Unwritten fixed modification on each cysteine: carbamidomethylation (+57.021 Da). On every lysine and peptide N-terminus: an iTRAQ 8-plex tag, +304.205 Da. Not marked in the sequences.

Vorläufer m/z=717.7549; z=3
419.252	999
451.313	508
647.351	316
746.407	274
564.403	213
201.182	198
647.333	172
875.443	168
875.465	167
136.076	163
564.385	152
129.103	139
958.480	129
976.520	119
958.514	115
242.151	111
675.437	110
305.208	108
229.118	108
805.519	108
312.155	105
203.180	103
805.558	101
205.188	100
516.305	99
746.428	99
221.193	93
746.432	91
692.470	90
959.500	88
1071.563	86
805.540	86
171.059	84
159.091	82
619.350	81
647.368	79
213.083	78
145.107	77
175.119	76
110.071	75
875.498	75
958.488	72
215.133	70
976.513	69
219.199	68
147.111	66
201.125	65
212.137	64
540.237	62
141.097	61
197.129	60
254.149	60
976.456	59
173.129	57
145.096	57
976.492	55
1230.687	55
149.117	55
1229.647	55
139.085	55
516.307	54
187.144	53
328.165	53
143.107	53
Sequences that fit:
1. NPMVETLGTVLQLK	confident
PTMs: only the fixed ones | Error: -7.7 ppm | Explained intensity: 47% | Bonds covered: 10 of 13 | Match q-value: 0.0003 | Protein: Tyrosine-protein phosphatase non-receptor type (PTPN11, A0ABI7YC72) | Taxon: Felis catus | Measured neutral mass: 2150.243 Da
Peak annotations:
int TV-CO 173.129
int TV 201.125
int VE 229.118
int LQ 242.151
b1 419.252
y1 451.313
b2 516.307
y2 564.403
a3 619.350
b3 647.351
y3-NH3 675.437
y3 692.470
b4 746.407
y4 805.540
b5 875.465
b6-H2O 958.488
b6-NH3 959.500
b6 976.513
b7-H2O 1071.563
b9-H2O 1229.647

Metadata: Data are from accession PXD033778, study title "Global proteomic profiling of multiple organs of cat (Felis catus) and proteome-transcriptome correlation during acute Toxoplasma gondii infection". Sample: Felis catus. Digestion: trypsin. MS/MS acquired on TripleTOF 5600.